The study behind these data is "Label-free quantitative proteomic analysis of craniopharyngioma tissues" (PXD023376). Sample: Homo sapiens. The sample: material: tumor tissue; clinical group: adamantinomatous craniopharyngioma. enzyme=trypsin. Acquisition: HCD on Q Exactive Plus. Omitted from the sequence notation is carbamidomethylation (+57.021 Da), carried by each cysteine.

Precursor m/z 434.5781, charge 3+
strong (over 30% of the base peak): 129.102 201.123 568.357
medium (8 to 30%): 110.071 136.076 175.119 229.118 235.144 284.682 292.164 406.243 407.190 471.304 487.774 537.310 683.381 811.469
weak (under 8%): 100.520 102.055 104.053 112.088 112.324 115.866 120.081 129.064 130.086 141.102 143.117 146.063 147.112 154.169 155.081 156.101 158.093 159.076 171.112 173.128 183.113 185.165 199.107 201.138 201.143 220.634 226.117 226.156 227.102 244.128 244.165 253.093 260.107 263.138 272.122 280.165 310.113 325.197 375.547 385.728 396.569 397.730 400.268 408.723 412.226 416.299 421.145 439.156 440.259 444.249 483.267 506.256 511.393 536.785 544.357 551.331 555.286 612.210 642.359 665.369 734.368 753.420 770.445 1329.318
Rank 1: DLVYKDPARPK 0.99
Modifications: none
Molecular formula: C59H96N16O17
Mass error: -1.1 ppm
Backbone bonds with an ion: 9 of 10
From protein: Follitropin subunit beta (FSHB, P01225)
Order not shown by the fragments: D1-L2
What each peak is:
m/z 201.12: a2+
m/z 568.36: y5+
m/z 129.10: y1-H2O+
m/z 284.68: y5++
m/z 683.38: y6+
m/z 136.08: imm(Y)
m/z 229.12: b2+
m/z 406.24: y7++
m/z 487.77: y8++
m/z 235.14: internal VY-CO
m/z 537.31: y9++
m/z 292.16: internal YK
m/z 471.30: y4+
m/z 407.19: internal YKD
m/z 325.20: internal PAR
m/z 244.13: internal KD
m/z 226.16: y2-H2O+
m/z 244.17: y2+
m/z 147.11: y1+
m/z 130.09: y1-NH3+
m/z 551.33: y5-NH3+
m/z 734.37: b6+
m/z 400.27: y3+
m/z 263.14: internal VY
m/z 665.37: y6-H2O+
m/z 112.09: imm(R-NH3)
m/z 397.73: y7-NH3++